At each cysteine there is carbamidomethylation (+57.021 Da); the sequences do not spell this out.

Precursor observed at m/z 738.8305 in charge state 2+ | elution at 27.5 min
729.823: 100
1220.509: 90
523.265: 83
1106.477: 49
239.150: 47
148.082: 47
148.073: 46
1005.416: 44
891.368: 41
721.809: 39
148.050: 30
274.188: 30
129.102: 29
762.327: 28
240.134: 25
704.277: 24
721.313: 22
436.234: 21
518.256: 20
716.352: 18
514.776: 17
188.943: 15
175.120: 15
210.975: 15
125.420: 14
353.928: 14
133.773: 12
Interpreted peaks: y1 +R (175.12), y2 +V (274.19), y4 +DE (518.26), y6 +ED (762.33), y7 +E (891.37), y8 +N (1005.42), y9 +T (1106.48), y10 +N (1220.51), b2-H2O (239.15), b2-NH3 (240.13), parent-H2O++ (729.82)
Peptide call: QKNTNEEDDEVR
Reliability: near certain, 99%
Not ruled out: nothing close
Modifications: none; Formula: C57H93N19O27; Calculated mass: 1475.6488 Da; Mass error: -1.6 ppm; Matched intensity: 52%; Cleavages seen: 8 of 11; From protein: Double-strand break repair protein MRE11 (MRE11, P49959); Position in protein: 509-520; Species: Homo sapiens; Precursor neutral mass: 1475.646 Da

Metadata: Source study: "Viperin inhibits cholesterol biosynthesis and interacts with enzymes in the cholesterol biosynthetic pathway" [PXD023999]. This sample is of Homo sapiens origin. Peptides were generated by digestion with trypsin. Acquired on Orbitrap Fusion with HCD.